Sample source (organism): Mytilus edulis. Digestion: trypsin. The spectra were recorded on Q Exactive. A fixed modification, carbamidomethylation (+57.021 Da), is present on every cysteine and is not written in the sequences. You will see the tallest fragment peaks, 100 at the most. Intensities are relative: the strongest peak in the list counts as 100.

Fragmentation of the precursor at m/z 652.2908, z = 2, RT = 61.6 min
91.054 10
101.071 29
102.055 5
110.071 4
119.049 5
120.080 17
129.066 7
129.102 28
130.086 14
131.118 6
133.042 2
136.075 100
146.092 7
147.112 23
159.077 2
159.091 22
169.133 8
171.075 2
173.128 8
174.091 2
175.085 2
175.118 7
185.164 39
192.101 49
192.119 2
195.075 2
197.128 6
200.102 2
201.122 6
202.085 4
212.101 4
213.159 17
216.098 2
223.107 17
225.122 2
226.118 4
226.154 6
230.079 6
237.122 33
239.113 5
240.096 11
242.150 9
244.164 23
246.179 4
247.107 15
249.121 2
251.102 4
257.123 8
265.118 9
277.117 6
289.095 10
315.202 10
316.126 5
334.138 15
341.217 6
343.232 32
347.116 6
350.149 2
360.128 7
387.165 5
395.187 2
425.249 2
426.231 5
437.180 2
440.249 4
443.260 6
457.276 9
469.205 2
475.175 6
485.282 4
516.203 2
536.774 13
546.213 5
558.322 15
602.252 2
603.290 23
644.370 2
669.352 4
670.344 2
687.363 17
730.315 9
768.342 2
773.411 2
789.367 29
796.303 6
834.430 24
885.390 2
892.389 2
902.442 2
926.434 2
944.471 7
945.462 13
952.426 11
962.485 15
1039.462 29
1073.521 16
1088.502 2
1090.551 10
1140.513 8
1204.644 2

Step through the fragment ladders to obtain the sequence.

A precursor at m/z 652.2908 with charge 2+ means a neutral mass of 1302.567 Da.

y ladder as read from the C-terminus, with water plus a proton (19.018) as the base:
y1 147.112: +128.094 = K
y2 244.164: +97.052 = P
y3 315.202: +71.038 = A
y4 443.260: +128.058 = Q
y5 603.290: +160.030 = C(+57.02)
y6 789.367: +186.077 = W
y7 952.426: +163.059 = Y
y8 1039.462: +87.036 = S
y9 1140.513: +101.051 = T
Going from the last y ion to the whole peptide (MH+): 163.06 = Y

The sequence assigned to this spectrum is YTSYWCQAPK, and its computed mass is 1302.570 Da.

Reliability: near certain, 99%
Fragment annotation:
101.071	immonium Q
129.102	y1-H2O
130.086	y1-NH3
133.042	immonium C(cam)
136.075	immonium Y
147.112	y1
159.091	immonium W
226.154	y2-H2O
237.122	a2
244.164	y2
247.107	b2-H2O
265.118	b2
315.202	y3
334.138	b3-H2O
395.187	y6²⁺
425.249	y4-H2O
426.231	y4-NH3
437.180	int SYW
443.260	y4
475.175	int WCQ
546.213	int WCQA
603.290	y5
789.367	y6
952.426	y7
1039.462	y8
1140.513	y9
Another precursor seems to contribute: VLQQFETNPVK, charge 2, m/z 651.85; its peaks: b2 213.159, y2 246.179, b3 341.217, y3 343.232, y4 457.276, y5 558.322, y6 687.363, y7 834.430, y8 962.485, y9 1090.551